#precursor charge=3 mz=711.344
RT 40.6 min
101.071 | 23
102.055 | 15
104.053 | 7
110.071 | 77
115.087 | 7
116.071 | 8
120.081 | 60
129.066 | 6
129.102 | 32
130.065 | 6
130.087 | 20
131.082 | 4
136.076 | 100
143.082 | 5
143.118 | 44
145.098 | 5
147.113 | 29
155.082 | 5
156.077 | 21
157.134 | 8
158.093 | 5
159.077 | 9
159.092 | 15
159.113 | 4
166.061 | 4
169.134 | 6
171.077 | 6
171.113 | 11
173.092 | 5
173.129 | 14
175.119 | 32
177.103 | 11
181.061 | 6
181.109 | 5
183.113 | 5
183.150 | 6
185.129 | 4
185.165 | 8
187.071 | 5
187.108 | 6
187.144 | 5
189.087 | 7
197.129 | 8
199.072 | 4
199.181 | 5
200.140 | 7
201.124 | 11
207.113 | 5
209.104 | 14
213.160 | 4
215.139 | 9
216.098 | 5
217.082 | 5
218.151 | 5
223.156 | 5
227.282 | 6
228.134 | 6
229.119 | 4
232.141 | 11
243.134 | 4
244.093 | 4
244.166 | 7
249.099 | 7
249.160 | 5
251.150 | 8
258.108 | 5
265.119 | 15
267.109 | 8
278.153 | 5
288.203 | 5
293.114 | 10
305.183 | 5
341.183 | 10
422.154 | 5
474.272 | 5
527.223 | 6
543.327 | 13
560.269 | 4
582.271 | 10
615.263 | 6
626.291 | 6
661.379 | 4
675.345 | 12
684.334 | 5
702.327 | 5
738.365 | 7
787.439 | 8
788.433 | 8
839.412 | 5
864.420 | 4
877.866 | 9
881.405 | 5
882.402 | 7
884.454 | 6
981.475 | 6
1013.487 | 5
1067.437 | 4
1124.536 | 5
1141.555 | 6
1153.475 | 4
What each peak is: y(1) 147.113, y(2) 218.151, y(3)²⁺ 145.098, y(5)²⁺ 278.153, y(6) 684.334, y(8) 884.454, y(9) 1013.487, y(10) 1141.555, b(2) 217.082, y(1)-H2O 129.102, y(1)-NH3 130.087, y(2)-H2O 200.140, y(2)-NH3 201.124, y(10)-NH3 1124.536, y(15)-H2O²⁺ 864.420, b(2)-H2O 199.072, a(1) 102.055, a(2) 189.087, Imm-Q 101.071, Imm-H 110.071, Imm-Y 136.076
Interpretation: ESGIQVDYVQETVEEHAAK (prob. 90%)
Elemental formula: C91H142N24O35
Explained intensity: 36%
Backbone bonds with an ion: 9 of 18
Precursor neutral mass: 2131.010 Da
Cleavage: one end was not made by the enzyme
Order taken from the database: E1-S2, G3-V9, T12-V13, E15-H16

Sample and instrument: For digestion, trypsin was used. Acquired with HCD fragmentation.